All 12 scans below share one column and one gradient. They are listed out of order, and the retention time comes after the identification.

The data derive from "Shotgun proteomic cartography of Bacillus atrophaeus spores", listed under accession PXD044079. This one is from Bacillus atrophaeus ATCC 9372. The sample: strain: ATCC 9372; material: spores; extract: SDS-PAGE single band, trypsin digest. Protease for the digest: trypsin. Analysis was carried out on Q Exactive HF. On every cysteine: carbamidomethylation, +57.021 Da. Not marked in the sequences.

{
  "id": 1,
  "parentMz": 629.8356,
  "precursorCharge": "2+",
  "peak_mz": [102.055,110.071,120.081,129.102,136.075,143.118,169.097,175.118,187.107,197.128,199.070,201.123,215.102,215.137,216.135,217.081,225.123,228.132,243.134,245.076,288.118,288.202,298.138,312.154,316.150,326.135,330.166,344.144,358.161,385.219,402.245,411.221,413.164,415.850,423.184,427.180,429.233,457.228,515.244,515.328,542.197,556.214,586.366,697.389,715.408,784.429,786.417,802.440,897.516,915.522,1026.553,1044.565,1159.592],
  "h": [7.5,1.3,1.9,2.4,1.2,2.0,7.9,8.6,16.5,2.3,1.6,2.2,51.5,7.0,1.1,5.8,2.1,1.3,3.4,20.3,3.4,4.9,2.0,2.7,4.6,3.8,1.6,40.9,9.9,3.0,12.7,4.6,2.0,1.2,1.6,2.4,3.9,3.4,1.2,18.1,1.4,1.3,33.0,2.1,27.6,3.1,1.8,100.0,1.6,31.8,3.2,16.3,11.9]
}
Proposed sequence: VDELSEALNLR (0.99)
Fragment annotation: y1+ 175.12, y2+ 288.20, y3+ 402.25, y4+ 515.33, y5+ 586.37, y6+ 715.41, y7+ 802.44, y8+ 915.52, y9+ 1044.57, y10+ 1159.59, b2+ 215.10, b3+ 344.14, b4+ 457.23, y3-NH3+ 385.22, y7-H2O+ 784.43, y8-H2O+ 897.52, y9-H2O+ 1026.55, b3-H2O+ 326.14, a2+ 187.11, a3+ 316.15, a4+ 429.23, int. SE-H2O 199.07, int. LS 201.12, int. EL-CO 215.14, int. SE 217.08, int. EL-H2O 225.12, int. LN 228.13, int. EL 243.13, int. DE 245.08, int. SEA 288.12, int. ELS-H2O 312.15, int. ELS 330.17, int. DEL 358.16, E immonium 102.06
Retention time: 97.4 min

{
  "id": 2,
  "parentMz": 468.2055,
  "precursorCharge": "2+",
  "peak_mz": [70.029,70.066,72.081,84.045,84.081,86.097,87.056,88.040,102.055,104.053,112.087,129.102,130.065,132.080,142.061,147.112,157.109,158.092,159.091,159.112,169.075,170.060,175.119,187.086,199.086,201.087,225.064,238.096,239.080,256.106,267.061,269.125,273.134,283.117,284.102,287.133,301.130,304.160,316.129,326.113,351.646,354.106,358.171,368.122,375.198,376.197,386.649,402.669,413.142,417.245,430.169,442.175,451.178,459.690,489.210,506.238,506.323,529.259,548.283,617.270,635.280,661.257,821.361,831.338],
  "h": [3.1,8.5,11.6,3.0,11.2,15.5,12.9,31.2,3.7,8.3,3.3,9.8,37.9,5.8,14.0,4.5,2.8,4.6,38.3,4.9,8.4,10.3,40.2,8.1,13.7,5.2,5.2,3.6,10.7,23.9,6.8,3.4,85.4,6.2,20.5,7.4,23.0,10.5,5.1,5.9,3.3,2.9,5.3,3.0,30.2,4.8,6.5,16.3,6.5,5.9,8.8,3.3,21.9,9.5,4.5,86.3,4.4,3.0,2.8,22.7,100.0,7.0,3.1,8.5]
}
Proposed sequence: NWEMAER (0.99)
Fragment annotation: y1+ 175.12, y2+ 304.16, y3+ 375.20, y4+ 506.24, y5+ 635.28, y6+ 821.36, b2+ 301.13, b3+ 430.17, y1-H2O+ 157.11, y1-NH3+ 158.09, y2-NH3+ 287.13, y3-NH3+ 358.17, y4-NH3+ 489.21, y5-H2O+ 617.27, y6-NH3++ 402.67, b2-H2O+ 283.12, b2-NH3+ 284.10, b3-NH3+ 413.14, a1+ 87.06, a2+ 273.13, prec-NH3++ 459.69, int. AE 201.09, int. WE 316.13, E-H2O immonium 84.05, E immonium 102.06, M immonium 104.05, R-NH3 immonium 112.09, W immonium 159.09
Retention time: 47.8 min

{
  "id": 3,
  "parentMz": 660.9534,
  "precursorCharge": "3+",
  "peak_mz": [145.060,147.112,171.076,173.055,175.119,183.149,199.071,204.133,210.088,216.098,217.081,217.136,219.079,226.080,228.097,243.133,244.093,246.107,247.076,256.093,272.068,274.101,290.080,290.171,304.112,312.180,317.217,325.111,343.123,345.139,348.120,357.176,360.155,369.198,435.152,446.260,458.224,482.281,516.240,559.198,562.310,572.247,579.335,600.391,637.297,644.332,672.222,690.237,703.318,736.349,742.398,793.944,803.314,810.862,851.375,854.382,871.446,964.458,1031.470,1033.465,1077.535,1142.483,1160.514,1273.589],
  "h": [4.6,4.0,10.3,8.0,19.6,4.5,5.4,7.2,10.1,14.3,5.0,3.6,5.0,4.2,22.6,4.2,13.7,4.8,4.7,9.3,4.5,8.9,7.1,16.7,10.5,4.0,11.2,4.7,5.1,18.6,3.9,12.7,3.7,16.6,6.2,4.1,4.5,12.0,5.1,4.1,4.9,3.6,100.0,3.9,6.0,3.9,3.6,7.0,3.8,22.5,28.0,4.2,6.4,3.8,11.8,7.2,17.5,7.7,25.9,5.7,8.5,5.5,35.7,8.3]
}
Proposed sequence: DGTSTDMIECEYPLGHR (0.99)
Fragment annotation: y1+ 175.12, y2+ 312.18, y3+ 369.20, y4+ 482.28, y5+ 579.34, y5++ 290.17, y6+ 742.40, y7+ 871.45, y8+ 1031.47, y8++ 516.24, y9+ 1160.51, y10+ 1273.59, y10++ 637.30, y13++ 810.86, y14++ 854.38, b2+ 173.06, b3+ 274.10, y5-NH3+ 562.31, y9-NH3++ 572.25, b3-H2O+ 256.09, b4-H2O+ 343.12, b6-H2O+ 559.20, b7-H2O+ 690.24, b8-H2O+ 803.31, a2+ 145.06, a3+ 246.11, int. TD-H2O 199.07, int. TD 217.08, int. DM-CO 219.08, int. IE 243.13, int. DM 247.08, int. EC-H2O 272.07, int. EC 290.08, int. STD 304.11, int. TDM 348.12, int. DMI 360.16, int. STDM 435.15
Retention time: 80.5 min

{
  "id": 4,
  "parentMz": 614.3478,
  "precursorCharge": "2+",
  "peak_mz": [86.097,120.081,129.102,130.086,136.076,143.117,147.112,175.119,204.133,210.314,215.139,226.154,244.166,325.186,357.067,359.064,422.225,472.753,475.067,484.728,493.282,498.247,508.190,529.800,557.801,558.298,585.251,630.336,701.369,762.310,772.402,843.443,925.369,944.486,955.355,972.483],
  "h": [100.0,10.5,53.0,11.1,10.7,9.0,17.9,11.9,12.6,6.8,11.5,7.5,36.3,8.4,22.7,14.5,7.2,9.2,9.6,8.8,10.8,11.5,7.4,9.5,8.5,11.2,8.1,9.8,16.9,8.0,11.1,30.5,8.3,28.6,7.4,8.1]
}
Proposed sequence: LGITAAAHFAAGK (0.99)
Fragment annotation: y1+ 147.11, y2+ 204.13, y5+ 493.28, y6+ 630.34, y7+ 701.37, y8+ 772.40, y9+ 843.44, y9++ 422.23, y10+ 944.49, y10++ 472.75, y12++ 557.80, y1-H2O+ 129.10, y1-NH3+ 130.09, a2+ 143.12, int. IT 215.14, L/I immonium 86.10, F immonium 120.08, y12++ isotope 558.30
Retention time: 62.7 min

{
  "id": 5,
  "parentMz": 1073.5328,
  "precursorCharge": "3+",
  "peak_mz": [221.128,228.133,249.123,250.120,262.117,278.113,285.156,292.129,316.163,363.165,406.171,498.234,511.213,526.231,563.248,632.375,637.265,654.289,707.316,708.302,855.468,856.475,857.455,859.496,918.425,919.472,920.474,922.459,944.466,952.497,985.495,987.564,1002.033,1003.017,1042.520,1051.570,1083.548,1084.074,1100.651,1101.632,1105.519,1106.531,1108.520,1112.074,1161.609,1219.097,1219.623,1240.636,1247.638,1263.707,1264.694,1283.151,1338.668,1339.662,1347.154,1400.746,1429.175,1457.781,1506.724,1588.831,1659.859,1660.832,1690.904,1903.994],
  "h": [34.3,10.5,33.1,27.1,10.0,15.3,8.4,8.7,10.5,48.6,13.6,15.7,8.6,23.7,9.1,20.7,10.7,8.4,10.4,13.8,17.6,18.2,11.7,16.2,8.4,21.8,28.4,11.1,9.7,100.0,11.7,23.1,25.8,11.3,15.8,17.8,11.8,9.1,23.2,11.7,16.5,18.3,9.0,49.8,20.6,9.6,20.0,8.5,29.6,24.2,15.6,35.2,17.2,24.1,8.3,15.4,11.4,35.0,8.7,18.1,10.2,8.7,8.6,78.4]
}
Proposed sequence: TFNYQAGDVGYVPFAMGHYIQNIGSTVLR (0.99)
Fragment annotation: y6+ 632.38, y8+ 859.50, y9+ 987.56, y10+ 1100.65, y11+ 1263.71, y12+ 1400.75, y13+ 1457.78, y14+ 1588.83, y15+ 1659.86, y17+ 1903.99, y17++ 952.50, y18++ 1002.03, y19++ 1083.55, y20++ 1112.07, y21++ 1161.61, y22++ 1219.10, y23++ 1247.64, y24++ 1283.15, y25++ 1347.15, b2+ 249.12, b3+ 363.17, b4+ 526.23, b5+ 654.29, y25-NH3++ 1338.67, b5-NH3+ 637.27, b6-H2O+ 707.32, b6-NH3+ 708.30, a2+ 221.13, a4+ 498.23, int. NI 228.13, int. NY-CO 250.12, int. FN 262.12, int. NY 278.11, int. NIG 285.16, int. YQ 292.13, int. PFA 316.16, int. NYQ 406.17
Retention time: 117.3 min

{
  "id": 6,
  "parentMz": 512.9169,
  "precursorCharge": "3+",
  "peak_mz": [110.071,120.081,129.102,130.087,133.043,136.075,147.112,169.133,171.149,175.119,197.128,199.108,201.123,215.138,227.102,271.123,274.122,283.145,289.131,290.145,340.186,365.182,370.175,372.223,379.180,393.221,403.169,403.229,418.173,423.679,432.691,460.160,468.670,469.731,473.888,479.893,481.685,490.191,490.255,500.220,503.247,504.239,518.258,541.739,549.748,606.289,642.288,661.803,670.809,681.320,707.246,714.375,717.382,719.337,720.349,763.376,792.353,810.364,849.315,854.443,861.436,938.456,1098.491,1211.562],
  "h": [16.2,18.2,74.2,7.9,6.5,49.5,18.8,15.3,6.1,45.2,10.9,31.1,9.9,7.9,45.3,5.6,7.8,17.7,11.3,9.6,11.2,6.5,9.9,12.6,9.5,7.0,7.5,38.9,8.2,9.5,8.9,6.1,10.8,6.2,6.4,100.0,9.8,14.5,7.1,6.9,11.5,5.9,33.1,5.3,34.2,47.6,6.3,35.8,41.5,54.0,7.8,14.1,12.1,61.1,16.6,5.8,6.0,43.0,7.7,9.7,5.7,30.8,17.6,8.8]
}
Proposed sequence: VPELCKEYDIDR (0.99)
Fragment annotation: y1+ 175.12, y2+ 290.15, y3+ 403.23, y4+ 518.26, y5+ 681.32, y6+ 810.36, y7+ 938.46, y7++ 469.73, y8+ 1098.49, y8++ 549.75, y9+ 1211.56, y9++ 606.29, y10++ 670.81, y11++ 719.34, y11+++ 479.89, b2+ 197.13, y6-H2O+ 792.35, y10-H2O++ 661.80, a2+ 169.13, int. PE-CO 199.11, int. PE 227.10, int. LC 274.12, int. CK 289.13, int. PEL 340.19, int. CKE 418.17, int. PELC 500.22, C(cam) immonium 133.04, Y immonium 136.08
Retention time: 62.2 min

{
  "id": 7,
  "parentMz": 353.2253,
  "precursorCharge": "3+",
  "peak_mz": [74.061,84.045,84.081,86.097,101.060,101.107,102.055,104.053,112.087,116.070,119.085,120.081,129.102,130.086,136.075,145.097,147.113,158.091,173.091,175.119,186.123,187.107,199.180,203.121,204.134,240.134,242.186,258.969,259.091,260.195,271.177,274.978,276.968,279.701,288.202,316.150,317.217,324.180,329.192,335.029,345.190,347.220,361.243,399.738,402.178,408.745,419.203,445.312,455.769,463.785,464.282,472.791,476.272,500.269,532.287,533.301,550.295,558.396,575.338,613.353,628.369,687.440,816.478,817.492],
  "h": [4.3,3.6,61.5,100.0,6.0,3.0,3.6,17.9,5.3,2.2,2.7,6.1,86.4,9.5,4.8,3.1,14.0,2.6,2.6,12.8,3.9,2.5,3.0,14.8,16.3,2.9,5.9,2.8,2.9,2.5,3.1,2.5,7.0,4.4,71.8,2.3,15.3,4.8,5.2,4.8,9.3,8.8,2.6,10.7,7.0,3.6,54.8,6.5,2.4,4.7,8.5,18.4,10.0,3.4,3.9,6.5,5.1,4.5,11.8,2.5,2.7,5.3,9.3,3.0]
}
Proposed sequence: IKEELKLGK (0.99)
Fragment annotation: y1+ 147.11, y1++ 74.06, y2+ 204.13, y3+ 317.22, y4+ 445.31, y5+ 558.40, y5++ 279.70, y6+ 687.44, y7+ 816.48, y7++ 408.75, y8++ 472.79, b2+ 242.19, b4+ 500.27, b5+ 613.35, y1-H2O+ 129.10, y1-NH3+ 130.09, y2-H2O+ 186.12, y2-NH3+ 187.11, y7-H2O++ 399.74, y8-H2O++ 463.79, y8-NH3++ 464.28, prec-H2O+++ 347.22, E-H2O immonium 84.05, K-NH3 immonium 84.08, L/I immonium 86.10, K immonium 101.11, E immonium 102.06
Retention time: 29.9 min

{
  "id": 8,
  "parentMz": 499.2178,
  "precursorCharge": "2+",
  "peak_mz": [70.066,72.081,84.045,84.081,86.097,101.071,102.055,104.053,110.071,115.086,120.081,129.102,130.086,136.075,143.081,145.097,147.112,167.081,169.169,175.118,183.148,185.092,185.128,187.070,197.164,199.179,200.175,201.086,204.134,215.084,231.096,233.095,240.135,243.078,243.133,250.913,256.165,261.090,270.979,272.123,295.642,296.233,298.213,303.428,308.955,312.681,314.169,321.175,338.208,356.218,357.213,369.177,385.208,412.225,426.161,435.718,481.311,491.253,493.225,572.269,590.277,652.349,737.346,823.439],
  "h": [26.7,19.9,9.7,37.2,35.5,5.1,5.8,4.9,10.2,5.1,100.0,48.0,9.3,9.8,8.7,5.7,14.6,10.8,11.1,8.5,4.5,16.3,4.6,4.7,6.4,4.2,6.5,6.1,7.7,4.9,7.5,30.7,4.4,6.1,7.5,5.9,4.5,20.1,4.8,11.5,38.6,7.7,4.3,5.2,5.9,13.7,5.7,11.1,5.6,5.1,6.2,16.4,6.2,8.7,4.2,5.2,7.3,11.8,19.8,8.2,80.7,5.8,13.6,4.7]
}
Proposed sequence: EMFPGDSSK (0.99)
Fragment annotation: y1+ 147.11, y3+ 321.18, y5+ 493.23, y6+ 590.28, y6++ 295.64, y7+ 737.35, y7++ 369.18, b2+ 261.09, y1-H2O+ 129.10, y1-NH3+ 130.09, y6-H2O+ 572.27, b2-H2O+ 243.08, a1+ 102.06, a2+ 233.10, P immonium 70.07, E-H2O immonium 84.05, K-NH3 immonium 84.08, M immonium 104.05, F immonium 120.08
Retention time: 46.0 min

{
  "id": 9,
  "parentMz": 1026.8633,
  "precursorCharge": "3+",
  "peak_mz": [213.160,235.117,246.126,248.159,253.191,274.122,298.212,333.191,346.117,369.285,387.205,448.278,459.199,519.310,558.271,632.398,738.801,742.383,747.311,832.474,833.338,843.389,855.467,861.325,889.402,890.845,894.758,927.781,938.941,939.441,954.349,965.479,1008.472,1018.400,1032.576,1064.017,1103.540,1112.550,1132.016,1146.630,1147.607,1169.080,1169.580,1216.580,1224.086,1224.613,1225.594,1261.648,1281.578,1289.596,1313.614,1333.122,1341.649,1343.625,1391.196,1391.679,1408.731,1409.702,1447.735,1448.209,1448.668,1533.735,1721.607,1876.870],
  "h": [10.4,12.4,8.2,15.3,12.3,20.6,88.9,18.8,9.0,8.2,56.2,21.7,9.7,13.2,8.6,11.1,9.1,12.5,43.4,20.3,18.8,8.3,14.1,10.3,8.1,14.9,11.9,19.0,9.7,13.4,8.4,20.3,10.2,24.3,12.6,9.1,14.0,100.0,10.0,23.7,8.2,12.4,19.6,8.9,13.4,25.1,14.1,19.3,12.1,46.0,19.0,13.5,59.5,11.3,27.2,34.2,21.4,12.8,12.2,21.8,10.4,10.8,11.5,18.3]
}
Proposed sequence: AILVGCQLPHISDEHFDNSLAELASLTK (0.90)
Fragment annotation: y2+ 248.16, y4+ 448.28, y5+ 519.31, y6+ 632.40, y8+ 832.47, y10+ 1032.58, y11+ 1146.63, y12+ 1261.65, y13+ 1408.73, y17+ 1876.87, y17++ 938.94, y19++ 1064.02, y20++ 1112.55, y21++ 1169.08, y24++ 1341.65, y25++ 1391.20, y25+++ 927.78, y26++ 1447.74, y26+++ 965.48, b3+ 298.21, b7+ 742.38, b8+ 855.47, b22++ 1224.09, y13-NH3+ 1391.68, y20-H2O++ 1103.54, y22-NH3++ 1224.61, y24-NH3++ 1333.12, int. LV 213.16, int. PH 235.12, int. GCQ 346.12, int. GCQL 459.20, y17++ isotope 939.44, y21++ isotope 1169.58
Retention time: 112.4 min

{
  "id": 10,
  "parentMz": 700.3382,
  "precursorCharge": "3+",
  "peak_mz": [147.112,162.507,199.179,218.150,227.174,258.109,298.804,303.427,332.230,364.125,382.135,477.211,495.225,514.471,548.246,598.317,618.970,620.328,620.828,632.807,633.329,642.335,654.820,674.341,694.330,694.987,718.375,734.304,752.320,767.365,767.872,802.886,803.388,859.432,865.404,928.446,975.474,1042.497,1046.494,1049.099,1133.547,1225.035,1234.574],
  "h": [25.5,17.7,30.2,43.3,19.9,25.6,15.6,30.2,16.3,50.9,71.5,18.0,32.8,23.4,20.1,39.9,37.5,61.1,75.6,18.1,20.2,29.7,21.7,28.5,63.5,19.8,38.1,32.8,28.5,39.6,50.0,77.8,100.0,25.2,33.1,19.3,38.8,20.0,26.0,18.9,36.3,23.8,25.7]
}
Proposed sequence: EDHIAGEITSAEQKNEEAK (0.99)
Fragment annotation: y1+ 147.11, y2+ 218.15, y6+ 718.38, y8+ 975.47, y10+ 1133.55, y11+ 1234.57, y12++ 674.34, y14++ 767.37, y15++ 802.89, y16++ 859.43, b3+ 382.14, b4+ 495.23, b7+ 752.32, b8+ 865.40, b3-H2O+ 364.13, b4-H2O+ 477.21, b5-H2O+ 548.25, b7-H2O+ 734.30, b15-H2O++ 803.39, prec-H2O+++ 694.33, int. EQ 258.11, y14++ isotope 767.87
Retention time: 44.6 min

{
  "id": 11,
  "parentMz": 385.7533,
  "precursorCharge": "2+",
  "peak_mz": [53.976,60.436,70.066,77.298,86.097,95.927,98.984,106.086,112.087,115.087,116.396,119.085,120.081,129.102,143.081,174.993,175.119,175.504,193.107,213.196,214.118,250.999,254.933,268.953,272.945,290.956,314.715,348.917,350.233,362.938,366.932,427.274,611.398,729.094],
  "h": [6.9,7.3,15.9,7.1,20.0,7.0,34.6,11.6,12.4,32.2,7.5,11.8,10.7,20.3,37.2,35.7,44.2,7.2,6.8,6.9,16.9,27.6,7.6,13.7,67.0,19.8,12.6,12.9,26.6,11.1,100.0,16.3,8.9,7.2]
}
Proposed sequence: AAAIIRR (0.95)
Fragment annotation: y1+ 175.12, y5++ 314.72, y6++ 350.23, b2+ 143.08, b3+ 214.12, y3-NH3+ 427.27, y5-NH3+ 611.40, a2+ 115.09, L/I immonium 86.10, R-NH3 immonium 112.09
Retention time: 17.2 min

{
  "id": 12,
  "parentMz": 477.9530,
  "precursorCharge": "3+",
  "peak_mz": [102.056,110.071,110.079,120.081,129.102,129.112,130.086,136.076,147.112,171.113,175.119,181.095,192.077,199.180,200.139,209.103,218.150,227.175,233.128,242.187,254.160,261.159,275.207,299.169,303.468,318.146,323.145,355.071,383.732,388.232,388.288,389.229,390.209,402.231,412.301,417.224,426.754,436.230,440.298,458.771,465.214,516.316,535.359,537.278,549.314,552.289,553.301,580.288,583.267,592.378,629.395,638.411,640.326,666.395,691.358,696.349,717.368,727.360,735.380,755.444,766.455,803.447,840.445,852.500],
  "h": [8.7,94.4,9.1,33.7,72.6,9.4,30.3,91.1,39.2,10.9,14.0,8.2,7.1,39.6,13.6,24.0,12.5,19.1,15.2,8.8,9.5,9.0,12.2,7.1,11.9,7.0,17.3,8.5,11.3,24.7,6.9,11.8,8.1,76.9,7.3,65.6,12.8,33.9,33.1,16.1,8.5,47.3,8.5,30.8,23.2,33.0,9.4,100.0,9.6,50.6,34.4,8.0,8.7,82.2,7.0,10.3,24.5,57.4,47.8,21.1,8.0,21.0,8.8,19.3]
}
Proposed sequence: RLGLPEHIIGQAK (0.99)
Fragment annotation: y1+ 147.11, y2+ 218.15, y5+ 516.32, y6+ 629.40, y7+ 766.46, y7++ 383.73, b4+ 440.30, b6+ 666.40, b7+ 803.45, b7++ 402.23, b8++ 458.77, y1-H2O+ 129.10, y1-NH3+ 130.09, y2-H2O+ 200.14, a1+ 129.11, a4+ 412.30, int. IGQ 299.17, E immonium 102.06, H immonium 110.07
Further peaks fit a co-eluting peptide: AHNILM[Oxidation]PTFSQR (3+), giving y1+ 175.12, b2+ 209.10, b3+ 323.15, y3+ 390.21, b4+ 436.23, y4+ 537.28, b5+ 549.31, b6+ 696.35, y6+ 735.38
Retention time: 56.0 min